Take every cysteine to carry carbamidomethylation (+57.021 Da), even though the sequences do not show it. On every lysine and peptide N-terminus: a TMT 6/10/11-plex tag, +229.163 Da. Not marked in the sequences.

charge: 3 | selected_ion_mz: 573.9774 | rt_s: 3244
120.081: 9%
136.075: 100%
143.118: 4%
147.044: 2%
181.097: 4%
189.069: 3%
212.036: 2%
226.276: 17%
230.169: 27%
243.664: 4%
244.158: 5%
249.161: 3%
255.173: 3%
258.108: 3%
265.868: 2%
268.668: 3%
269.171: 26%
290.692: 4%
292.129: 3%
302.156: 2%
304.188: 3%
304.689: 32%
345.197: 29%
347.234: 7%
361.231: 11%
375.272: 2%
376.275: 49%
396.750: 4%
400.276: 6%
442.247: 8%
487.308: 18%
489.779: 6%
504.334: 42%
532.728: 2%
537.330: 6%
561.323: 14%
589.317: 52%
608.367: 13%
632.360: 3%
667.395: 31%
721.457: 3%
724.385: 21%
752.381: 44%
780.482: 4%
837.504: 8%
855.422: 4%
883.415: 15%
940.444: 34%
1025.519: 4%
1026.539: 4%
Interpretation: DPFYMGLYQK
Assignment confidence: firm, 99%
Competing matches: none found
Mods: only the fixed ones; Theoretical neutral mass: 1718.9108 Da; Error: -0.2 ppm; Backbone bonds with an ion: 9 of 9; Protein match: NAD-dependent malic enzyme, mitochondrial (ME2, P23368); Species: Homo sapiens; Observed mass: 1718.910 Da; Stretches of unproven order: none
Peak identities:
  120.081 imm(F)
  136.075 imm(Y)
  189.069 internal MG
  230.169 whole tag
  244.158 y2-17^2
  292.129 internal YQ
  345.197 b1
  376.275 y1
  442.247 b2
  487.308 y2-17
  504.334 y2
  561.323 a3
  589.317 b3
  667.395 y3
  724.385 a4
  752.381 b4
  780.482 y4
  837.504 y5
  855.422 a5
  883.415 b5
  940.444 b6

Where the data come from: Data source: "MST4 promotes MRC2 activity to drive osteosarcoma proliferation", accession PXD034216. Organism of origin: Homo sapiens. Sample details: strain: SaOS-2; material: osteosarcoma cells; tmt mix: MST4 overexpression and empty vector control, three replicates each. For digestion, trypsin was used. Instrument: Orbitrap Fusion (fragmentation by HCD).